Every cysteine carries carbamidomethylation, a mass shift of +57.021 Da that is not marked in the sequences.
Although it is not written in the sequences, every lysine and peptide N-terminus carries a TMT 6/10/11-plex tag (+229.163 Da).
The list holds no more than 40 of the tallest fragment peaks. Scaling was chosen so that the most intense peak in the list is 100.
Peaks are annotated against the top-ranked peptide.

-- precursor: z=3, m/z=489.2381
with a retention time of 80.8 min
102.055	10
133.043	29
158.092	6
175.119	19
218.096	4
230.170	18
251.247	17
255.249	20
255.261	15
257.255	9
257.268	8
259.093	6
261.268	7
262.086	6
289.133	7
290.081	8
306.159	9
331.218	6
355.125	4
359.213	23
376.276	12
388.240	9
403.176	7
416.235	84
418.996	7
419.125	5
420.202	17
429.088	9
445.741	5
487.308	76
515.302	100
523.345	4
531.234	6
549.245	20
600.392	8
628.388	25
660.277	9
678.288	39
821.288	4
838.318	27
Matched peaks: 175.12 is y1 +R | 306.16 is y2 +M | 420.20 is y3 +N | 549.25 is y4 +E | 678.29 is y5 +E | 838.32 is y6 +C | 359.21 is b1 +E | 416.24 is b2 +G | 515.30 is b3 +V | 628.39 is b4 +L | 158.09 is y1-NH3 | 289.13 is y2-NH3 | 403.18 is y3-NH3 | 531.23 is y4-H2O | 660.28 is y5-H2O | 821.29 is y6-NH3 | 331.22 is a1 | 388.24 is a2 | 487.31 is a3 | 600.39 is a4 | 259.09 is internal EE | 262.09 is internal CE-CO | 290.08 is internal CE | 419.13 is internal CEE | 102.06 is E immonium | 133.04 is C(cam) immonium | 230.17 is intact tag
Proposed peptides: {"EGVLCEENMR": "99%"}
Modifications: only the fixed ones
Formula: C56[13C]4H101N16[15N]O21S2
Calculated monoisotopic mass: 1464.6904 Da
Precursor error: +1.4 ppm
Share of listed intensity explained: 83%
Stretches of unproven order: none

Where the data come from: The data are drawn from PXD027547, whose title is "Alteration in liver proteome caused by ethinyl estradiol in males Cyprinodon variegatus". organism=Cyprinodon variegatus. Recorded for this sample: run type: fraction series; material: liver; sex: male; TMT mix: 5 ethinyl estradiol 100 ng/L pools and 5 solvent control (DMSO) pools; time: 7 days exposure. The digestion used trypsin. Run on LTQ Orbitrap Elite.